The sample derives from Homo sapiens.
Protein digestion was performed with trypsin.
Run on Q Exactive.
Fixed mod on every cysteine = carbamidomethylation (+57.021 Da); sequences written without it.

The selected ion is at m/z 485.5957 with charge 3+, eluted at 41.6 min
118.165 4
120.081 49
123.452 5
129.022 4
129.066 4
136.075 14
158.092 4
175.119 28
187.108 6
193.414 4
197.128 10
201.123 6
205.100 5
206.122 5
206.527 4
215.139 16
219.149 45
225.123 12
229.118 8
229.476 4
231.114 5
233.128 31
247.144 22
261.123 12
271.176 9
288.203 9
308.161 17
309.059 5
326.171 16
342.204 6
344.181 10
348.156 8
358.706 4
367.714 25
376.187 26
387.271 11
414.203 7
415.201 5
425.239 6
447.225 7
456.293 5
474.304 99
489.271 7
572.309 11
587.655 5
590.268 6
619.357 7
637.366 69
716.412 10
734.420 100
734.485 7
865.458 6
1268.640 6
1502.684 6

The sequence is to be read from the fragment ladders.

The 3+ precursor at m/z 485.5957 corresponds to a neutral mass of 1453.765 Da.

y ladder, starting at 19.018 for water plus a proton, read from the C-terminus:
y1 175.119: +156.101 = R
y2 288.203: +113.084 = L/I
y3 387.271: +99.068 = V
y4 474.304: +87.033 = S
y5 637.366: +163.062 = Y
y6 734.420: +97.054 = P
y7 865.458: +131.038 = M
Intact peptide (MH+) less the final y ion: 589.31 = a gap of unknown composition

b series (read from the N-terminus; start 1.007, a proton):
b2 247.144: +246.137 = a gap that may be F + V (this step gives no order)
b3 376.187: +129.043 = E
b4 489.271: +113.084 = L/I

Given the precursor mass, the b ion at 489.271 and the y ion at 865.458 break bonds that are 101.05 apart: T

Together the steps give <gap 246.137>ELTMPYSVLR, with each open stretch written as its mass. Any L could be I.

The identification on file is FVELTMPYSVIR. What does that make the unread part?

246.137: FV, 246.137 by calculation
Its calculated mass is 1453.764 Da, and the precursor gives 1453.765.

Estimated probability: 0.99
Marked peaks:
ion	m/z
y1	175.12
y2	288.20
y3	387.27
y4	474.30
y5	637.37
y6	734.42
y6++	367.71
y7	865.46
b2	247.14
b3	376.19
b4	489.27
y1-NH3	158.09
y2-NH3	271.18
y4-H2O	456.29
y5-H2O	619.36
y6-H2O	716.41
y6-H2O++	358.71
b5-H2O	572.31
a2	219.15
int. SV	187.11
int. LT-H2O	197.13
int. VE-CO	201.12
int. LT	215.14
int. VE	229.12
int. PY-CO	233.13
int. PY	261.12
int. ELT-H2O	326.17
int. VEL	342.20
int. ELT	344.18
int. PYS	348.16
int. PYSV	447.23
imm(F)	120.08
imm(Y)	136.08